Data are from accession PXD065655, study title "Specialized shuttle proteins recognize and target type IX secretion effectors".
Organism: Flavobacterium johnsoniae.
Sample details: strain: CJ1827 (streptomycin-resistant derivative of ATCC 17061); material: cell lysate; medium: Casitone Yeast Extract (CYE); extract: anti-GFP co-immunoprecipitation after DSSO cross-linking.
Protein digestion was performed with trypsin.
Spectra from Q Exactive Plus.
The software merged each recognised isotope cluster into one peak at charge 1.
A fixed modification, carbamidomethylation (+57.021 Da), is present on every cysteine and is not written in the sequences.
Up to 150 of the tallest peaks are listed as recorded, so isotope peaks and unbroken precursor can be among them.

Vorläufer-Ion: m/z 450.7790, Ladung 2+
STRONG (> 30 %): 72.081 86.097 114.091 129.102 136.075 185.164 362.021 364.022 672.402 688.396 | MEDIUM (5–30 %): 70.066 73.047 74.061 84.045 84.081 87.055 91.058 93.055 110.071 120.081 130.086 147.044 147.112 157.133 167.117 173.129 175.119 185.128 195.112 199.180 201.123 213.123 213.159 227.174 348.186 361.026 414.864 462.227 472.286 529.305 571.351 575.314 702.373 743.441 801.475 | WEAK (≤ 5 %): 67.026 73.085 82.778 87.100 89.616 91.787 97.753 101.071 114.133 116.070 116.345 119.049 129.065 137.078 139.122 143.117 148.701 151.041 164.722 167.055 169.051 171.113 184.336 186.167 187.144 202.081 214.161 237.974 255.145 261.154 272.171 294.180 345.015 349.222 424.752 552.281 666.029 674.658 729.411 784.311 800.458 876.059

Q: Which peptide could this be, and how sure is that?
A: VLLLNSNK
Posterior probability: 0.99

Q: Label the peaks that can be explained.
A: 147.112 = y1, 261.154 = y2, 348.186 = y3, 462.227 = y4, 575.314 = y5, 688.396 = y6, 801.475 = y7, 213.159 = b2, 129.102 = y1-H2O, 130.086 = y1-NH3, 185.164 = a2, 72.081 = immonium V, 84.081 = immonium K-NH3, 86.097 = immonium L/I, 87.055 = immonium N, 73.085 = immonium V M+1, 87.100 = immonium L/I M+1, 186.167 = a2 M+1, 214.161 = b2 M+1

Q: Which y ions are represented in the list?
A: y1, y2, y3, y4, y5, y6 and y7.

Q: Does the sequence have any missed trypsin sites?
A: No.

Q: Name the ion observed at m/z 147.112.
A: The peak at m/z 147.112 is assigned to y1, which represents the last residue (K), charge 1+.

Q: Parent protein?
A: Leucine Rich Repeat (SAMN05444388_10131, A0A1M5FPR9), residues 139 to 146 (other genes whose proteins hold it: 1).